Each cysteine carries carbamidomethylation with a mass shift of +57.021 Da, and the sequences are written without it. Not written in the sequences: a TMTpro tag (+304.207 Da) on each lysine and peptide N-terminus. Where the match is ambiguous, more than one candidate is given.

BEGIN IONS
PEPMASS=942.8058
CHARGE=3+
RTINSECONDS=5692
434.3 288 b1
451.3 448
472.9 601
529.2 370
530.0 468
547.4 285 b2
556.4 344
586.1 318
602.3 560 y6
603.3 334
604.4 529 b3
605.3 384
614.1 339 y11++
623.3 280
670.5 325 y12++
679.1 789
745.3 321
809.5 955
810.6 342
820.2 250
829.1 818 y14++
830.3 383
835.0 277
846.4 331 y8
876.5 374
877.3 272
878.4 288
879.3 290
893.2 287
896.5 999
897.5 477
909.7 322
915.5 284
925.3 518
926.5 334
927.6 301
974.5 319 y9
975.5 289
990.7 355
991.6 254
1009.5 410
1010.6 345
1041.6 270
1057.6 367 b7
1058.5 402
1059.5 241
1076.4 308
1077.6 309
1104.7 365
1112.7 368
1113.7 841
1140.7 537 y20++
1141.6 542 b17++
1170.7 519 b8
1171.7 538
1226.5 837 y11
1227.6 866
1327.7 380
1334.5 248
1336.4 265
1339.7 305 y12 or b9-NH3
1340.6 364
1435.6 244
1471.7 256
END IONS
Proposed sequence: ELGPQDLLWMLDHQEDGGEALR (near certain, 99%)
Bond coverage: 11 of 21
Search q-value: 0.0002
Protein match: L-fucose kinase (FCSK, Q8N0W3)
Protein's organism: Homo sapiens
Observed mass: 2825.396 Da

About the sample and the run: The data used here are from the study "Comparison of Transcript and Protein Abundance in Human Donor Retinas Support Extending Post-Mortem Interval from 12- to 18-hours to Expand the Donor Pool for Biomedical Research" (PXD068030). Sampled organism(s): Homo sapiens. Experimental condition: material: retina (macular punch inferior to fovea); mixed in multiplex: post-mortem interval 12 h and 18 h, 7 donors; fraction: high pH fraction 24% acetonitrile. Cleaved with trypsin. Note that the data were acquired on Orbitrap Eclipse with CID fragmentation. Fragment tolerance: 0.5 m/z.